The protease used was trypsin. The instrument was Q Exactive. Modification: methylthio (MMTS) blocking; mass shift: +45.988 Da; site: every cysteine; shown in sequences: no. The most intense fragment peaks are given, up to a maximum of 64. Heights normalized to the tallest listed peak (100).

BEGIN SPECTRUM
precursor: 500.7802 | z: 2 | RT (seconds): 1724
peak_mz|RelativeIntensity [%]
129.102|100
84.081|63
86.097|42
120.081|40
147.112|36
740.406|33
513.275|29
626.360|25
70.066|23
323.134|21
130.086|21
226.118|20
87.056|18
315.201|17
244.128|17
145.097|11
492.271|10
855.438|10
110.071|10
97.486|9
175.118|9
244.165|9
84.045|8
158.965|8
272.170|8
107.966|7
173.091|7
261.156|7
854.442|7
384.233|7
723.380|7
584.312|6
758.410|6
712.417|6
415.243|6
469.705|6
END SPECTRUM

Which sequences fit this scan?
RINELNNK
Estimated probability: 99%

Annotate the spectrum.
{"84.05": "immonium E-H2O", "84.08": "immonium K-NH3", "86.10": "immonium L/I", "87.06": "immonium N", "129.10": "y1-H2O", "130.09": "y1-NH3", "147.11": "y1", "244.13": "y2-NH3", "261.16": "y2", "384.23": "b3", "492.27": "p-NH3(2+)", "513.28": "b4", "626.36": "b5", "723.38": "b6-NH3", "740.41": "b6", "854.44": "b7"}

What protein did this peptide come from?
Guanine nucleotide-binding protein subunit gamma (STE18, P18852), residues 34 to 41.